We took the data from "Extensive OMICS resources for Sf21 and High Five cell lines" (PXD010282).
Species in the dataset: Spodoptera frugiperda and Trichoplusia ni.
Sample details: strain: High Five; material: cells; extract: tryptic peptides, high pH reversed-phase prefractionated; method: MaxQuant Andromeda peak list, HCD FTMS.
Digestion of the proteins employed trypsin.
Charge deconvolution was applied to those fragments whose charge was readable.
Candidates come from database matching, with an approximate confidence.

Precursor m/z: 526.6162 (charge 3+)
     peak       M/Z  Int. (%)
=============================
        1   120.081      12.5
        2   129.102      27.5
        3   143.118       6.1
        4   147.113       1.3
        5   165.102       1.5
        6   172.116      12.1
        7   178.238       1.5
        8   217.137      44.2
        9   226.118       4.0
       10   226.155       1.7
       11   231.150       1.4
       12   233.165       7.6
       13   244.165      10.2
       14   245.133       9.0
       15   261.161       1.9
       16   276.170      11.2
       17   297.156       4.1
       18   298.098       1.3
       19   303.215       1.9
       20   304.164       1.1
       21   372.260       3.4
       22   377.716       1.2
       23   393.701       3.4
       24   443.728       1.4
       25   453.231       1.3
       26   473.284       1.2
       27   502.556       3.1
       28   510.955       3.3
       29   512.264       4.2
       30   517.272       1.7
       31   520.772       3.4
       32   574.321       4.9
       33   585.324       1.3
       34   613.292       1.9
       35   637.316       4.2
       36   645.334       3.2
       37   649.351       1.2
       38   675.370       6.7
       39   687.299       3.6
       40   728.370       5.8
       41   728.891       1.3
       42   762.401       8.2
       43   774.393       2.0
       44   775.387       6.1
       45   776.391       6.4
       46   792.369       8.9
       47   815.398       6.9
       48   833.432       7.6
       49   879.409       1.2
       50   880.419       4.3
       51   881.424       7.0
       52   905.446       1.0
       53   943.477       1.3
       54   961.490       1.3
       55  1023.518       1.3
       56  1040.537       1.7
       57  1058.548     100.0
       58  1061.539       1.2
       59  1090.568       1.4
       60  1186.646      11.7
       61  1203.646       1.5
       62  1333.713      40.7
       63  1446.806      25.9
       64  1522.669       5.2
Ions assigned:
y1 +K 147.113
y2 +P 244.165
y3 +K 372.260
y5 +SD 574.321
y6 +T 675.370
y7 +S 762.401
y8 +A 833.432
y9 +Q 961.490
y10 +P 1058.548
y11 +K 1186.646
y12 +F 1333.713
y13 +L 1446.806
b2 +ML 245.133
y1-H2O 129.102
y2-H2O 226.155
y9-H2O 943.477
y10-H2O 1040.537
y10-H2O^2 520.772
b8-NH3^2 443.728
a2 217.137
internal-PQ 226.118
internal-LF-CO 233.165
internal-LF 261.161
internal-FK 276.170
internal-PQA 297.156
F immonium 120.081
Peptide call: MLFKPQASTSDKPK
Reliability: 99%
Calculated monoisotopic mass: 1576.8283 Da; Mass error: -1.0 ppm; Share of listed intensity explained: 74%; Cleavages seen: 12 of 13; From protein: DNA polymerase delta subunit 2 (LOC113496567, A0A7E5VU09)